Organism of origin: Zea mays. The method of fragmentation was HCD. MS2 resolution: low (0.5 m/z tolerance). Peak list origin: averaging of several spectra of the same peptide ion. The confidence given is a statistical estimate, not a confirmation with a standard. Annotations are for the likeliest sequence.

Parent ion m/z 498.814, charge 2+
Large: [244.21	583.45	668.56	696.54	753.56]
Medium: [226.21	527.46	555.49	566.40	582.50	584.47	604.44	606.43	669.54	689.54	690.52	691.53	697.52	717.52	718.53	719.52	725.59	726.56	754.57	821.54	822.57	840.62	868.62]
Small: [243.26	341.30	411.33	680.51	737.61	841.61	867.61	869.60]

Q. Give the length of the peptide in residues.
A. Peptide length = 9 residues.

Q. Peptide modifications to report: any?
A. No, nothing to report.

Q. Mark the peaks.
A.
244.21  y2
527.46  y5
840.62  y8
341.30  b3
583.45  b5
696.54  b6
753.56  b7
226.21  y2-H2O
566.40  b5-NH3
555.49  a5
668.56  a6
725.59  a7
584.47  b5+i
697.52  b6+i
754.57  b7+i
841.61  y8+i

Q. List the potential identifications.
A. RLAEILGPK
ID confidence: 0.99

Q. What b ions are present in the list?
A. b3, b5, b6 and b7.

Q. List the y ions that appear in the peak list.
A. y2, y5 and y8.